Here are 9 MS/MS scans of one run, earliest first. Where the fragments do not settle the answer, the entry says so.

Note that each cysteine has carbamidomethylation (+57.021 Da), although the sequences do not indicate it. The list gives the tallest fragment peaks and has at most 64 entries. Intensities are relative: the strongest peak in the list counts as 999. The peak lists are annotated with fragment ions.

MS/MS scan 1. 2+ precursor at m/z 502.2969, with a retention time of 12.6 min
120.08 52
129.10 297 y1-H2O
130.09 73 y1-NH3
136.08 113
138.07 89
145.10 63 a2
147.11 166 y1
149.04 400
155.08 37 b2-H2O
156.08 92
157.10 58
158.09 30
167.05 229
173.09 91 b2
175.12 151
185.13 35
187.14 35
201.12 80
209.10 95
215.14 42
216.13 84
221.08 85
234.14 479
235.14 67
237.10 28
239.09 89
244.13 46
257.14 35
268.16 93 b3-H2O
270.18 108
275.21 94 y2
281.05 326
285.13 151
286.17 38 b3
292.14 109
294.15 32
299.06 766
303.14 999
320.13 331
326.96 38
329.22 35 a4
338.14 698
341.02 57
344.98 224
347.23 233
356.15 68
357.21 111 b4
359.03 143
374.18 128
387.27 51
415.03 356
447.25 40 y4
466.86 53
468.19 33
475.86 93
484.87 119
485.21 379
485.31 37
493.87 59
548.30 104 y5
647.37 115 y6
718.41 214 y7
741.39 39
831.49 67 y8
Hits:
1) ATIAVTGDKK | 90%

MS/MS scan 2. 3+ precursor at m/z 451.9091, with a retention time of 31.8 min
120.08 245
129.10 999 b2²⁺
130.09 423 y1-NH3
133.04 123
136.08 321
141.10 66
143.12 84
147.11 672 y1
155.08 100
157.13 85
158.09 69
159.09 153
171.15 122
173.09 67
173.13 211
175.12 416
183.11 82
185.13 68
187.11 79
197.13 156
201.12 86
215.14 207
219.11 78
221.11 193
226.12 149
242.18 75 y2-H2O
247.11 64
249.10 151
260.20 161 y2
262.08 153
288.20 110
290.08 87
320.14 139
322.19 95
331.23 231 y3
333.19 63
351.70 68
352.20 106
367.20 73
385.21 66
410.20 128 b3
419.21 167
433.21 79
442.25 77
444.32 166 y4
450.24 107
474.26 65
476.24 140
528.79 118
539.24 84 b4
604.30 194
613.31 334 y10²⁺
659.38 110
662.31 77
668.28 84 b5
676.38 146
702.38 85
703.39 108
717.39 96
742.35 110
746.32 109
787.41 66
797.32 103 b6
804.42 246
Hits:
1) KKEEEELIALK, carrying an aluminium ion in place of three protons (+23.958 Da) at an undetermined site | 90%

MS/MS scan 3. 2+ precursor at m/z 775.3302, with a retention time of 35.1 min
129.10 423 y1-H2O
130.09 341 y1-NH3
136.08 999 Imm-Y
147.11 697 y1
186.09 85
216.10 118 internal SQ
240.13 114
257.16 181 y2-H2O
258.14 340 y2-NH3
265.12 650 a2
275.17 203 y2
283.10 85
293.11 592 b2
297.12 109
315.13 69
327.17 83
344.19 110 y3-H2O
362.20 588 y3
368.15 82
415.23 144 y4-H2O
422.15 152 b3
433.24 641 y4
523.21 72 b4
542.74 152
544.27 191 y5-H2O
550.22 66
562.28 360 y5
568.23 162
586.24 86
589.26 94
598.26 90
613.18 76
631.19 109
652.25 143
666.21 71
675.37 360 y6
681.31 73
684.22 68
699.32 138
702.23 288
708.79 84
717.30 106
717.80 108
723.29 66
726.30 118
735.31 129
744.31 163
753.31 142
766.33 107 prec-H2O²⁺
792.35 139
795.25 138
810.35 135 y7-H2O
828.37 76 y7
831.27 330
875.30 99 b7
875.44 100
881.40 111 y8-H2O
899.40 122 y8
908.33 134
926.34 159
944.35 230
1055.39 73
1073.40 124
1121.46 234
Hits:
1) YEETQAELEASQK, carrying an aluminium ion in place of three protons (+23.958 Da) at an undetermined site | 90%

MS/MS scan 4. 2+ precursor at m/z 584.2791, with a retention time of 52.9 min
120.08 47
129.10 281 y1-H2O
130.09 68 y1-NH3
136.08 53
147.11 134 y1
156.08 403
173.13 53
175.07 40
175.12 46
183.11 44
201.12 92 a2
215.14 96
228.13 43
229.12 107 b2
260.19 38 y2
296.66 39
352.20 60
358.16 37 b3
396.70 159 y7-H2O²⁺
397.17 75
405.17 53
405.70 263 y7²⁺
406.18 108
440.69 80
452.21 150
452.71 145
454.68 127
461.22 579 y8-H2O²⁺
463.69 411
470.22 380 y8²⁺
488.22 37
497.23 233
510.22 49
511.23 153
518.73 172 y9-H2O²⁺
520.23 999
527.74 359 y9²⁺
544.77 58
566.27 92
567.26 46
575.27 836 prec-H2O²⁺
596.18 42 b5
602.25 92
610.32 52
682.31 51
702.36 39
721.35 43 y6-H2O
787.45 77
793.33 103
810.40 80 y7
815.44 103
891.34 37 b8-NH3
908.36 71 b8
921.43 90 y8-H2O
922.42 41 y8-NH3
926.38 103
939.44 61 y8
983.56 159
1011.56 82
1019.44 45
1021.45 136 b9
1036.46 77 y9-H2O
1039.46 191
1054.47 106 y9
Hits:
1) LDEAEQLALK and a calcium ion in place of two protons (+37.947 Da), position not fixed by the fragments | 45%
2) LDEAEQIALK, carrying a calcium ion in place of two protons (+37.947 Da) at an undetermined site | 45%
I/L variants: identical fragment masses.

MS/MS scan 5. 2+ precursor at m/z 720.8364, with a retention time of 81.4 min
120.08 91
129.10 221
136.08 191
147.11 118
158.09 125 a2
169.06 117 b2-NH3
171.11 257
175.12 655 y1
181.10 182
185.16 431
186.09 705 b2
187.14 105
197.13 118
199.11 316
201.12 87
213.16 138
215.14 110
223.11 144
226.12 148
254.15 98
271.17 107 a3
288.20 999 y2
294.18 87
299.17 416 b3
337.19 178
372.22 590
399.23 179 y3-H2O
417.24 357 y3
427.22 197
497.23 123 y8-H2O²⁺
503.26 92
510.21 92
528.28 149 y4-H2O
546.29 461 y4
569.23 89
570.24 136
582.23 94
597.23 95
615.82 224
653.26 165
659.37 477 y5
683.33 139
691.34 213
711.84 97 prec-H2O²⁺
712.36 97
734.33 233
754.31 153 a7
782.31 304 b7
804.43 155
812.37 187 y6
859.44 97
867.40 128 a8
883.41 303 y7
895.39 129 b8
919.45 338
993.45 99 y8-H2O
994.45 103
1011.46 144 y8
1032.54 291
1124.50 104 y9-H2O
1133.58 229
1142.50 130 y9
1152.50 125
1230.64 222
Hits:
1) ANLMQAEIEELR and an aluminium ion in place of three protons (+23.958 Da), position not fixed by the fragments | 90%

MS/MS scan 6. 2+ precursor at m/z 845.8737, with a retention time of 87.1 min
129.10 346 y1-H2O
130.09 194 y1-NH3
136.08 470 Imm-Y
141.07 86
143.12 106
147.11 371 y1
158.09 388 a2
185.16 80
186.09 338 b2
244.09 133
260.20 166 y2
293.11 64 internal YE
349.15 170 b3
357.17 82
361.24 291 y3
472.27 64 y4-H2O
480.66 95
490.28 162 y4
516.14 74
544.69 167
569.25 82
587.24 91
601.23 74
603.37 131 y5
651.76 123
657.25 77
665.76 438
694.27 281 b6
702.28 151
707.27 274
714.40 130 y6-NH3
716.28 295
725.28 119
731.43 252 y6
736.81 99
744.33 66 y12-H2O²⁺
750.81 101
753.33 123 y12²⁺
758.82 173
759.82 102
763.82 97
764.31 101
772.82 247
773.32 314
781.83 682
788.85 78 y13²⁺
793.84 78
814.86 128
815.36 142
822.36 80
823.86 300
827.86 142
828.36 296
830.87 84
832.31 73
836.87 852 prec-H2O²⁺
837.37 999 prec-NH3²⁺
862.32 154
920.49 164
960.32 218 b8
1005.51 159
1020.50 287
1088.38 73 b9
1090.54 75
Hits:
1) NAYEESLDQLETLK with a calcium ion in place of two protons (+37.947 Da) (unlocalised) | 90%

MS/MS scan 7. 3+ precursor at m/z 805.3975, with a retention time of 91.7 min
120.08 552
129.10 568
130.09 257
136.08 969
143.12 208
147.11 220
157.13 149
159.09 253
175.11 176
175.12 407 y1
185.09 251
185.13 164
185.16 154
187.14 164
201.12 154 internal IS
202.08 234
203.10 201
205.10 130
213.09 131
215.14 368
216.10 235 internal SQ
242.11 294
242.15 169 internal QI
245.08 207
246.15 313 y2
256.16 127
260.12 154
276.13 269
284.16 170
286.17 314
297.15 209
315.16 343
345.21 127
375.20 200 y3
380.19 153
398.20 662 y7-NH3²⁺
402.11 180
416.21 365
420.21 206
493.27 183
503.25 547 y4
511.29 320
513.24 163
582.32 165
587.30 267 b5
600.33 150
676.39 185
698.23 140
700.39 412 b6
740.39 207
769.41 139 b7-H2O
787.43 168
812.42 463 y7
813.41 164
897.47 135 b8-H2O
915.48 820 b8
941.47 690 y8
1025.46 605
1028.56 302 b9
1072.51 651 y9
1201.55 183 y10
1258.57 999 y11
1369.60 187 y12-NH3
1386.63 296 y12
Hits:
1) KLETDISQIQGEMED[-18.0106]IVQEAR | 85%
2) none of these | 15%

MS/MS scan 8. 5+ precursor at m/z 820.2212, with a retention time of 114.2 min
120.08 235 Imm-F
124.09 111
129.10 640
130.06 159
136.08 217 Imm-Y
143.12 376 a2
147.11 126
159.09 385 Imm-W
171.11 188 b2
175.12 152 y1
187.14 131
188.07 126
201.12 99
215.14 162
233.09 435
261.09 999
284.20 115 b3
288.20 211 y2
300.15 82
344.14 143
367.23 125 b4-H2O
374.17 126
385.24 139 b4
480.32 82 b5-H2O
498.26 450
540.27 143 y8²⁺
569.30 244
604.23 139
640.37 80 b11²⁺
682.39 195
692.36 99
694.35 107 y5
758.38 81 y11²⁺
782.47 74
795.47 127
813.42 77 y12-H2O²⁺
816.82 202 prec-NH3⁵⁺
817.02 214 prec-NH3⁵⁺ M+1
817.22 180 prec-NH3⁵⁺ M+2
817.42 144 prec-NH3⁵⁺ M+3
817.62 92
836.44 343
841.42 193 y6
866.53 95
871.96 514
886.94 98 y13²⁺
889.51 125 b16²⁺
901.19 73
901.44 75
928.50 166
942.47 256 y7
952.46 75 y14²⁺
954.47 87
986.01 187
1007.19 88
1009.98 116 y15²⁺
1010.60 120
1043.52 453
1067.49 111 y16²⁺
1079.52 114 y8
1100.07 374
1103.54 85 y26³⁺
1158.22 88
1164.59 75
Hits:
1) GILTLKYPIE[+14.0157]HGIITNWDDMEKIWHHTFYNELR | 45%
2) GILTLK[+14.0157]YPIEHGIITNWDDMEKIWHHTFYNELR | 35%
3) none of these | 20%
Positional isomers that this scan does not fully resolve.

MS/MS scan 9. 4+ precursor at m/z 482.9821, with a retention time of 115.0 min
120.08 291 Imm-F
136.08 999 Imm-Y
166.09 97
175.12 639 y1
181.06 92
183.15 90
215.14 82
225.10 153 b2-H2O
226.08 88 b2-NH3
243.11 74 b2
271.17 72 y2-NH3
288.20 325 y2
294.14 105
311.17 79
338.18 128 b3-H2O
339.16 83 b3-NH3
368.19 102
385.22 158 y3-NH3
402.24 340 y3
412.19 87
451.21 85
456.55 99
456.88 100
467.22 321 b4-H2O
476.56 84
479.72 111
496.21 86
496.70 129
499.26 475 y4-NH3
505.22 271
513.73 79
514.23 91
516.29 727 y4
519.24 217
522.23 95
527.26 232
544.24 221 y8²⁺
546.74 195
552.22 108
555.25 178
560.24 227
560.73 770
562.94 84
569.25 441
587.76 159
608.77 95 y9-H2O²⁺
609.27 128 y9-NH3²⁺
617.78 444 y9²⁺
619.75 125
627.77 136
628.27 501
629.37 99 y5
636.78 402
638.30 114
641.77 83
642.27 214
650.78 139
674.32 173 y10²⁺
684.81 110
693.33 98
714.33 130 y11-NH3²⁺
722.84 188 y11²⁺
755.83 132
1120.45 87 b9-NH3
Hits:
1) QNLEPLFEQYINNLR with a calcium ion in place of two protons (+37.947 Da) (unlocalised) | 90%

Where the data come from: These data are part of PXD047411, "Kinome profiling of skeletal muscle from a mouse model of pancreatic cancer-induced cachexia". The specimen is from Mus musculus. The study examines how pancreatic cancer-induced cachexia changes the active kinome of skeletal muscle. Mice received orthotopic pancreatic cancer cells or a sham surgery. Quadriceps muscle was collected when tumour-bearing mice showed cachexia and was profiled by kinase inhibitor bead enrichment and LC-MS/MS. Conditions of this sample: strain: C57BL/6J; material: quadriceps muscle; extract: multiplexed kinase inhibitor bead enrichment. Proteins were cut into peptides with trypsin. The fragmentation method was HCD, and the measurements were made on Q Exactive HF.